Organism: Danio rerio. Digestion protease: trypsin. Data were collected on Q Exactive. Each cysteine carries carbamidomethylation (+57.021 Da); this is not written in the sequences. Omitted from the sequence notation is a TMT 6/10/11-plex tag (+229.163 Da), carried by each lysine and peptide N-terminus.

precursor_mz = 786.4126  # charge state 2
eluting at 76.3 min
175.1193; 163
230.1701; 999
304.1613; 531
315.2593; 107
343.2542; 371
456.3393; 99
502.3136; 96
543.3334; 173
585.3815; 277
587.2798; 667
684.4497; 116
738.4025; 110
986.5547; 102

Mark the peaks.
m/z 175.1193: y(1) +R
m/z 304.1613: y(2) +E
m/z 587.2798: y(5) +PAD
m/z 343.2542: b(1) +I
m/z 456.3393: b(2) +L
m/z 585.3815: b(3) +E
m/z 684.4497: b(4) +V
m/z 315.2593: a(1)
m/z 230.1701: cleaved tag

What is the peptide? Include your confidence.
#1 ILEVWDPADER - almost certain, 99%

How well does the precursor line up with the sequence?
Theory gives m/z 786.4170; the error is then -5.6 ppm.

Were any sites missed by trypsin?
Count: 0.

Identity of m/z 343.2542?
The peak at m/z 343.2542 is b(1): the first residue (I), charge 1+.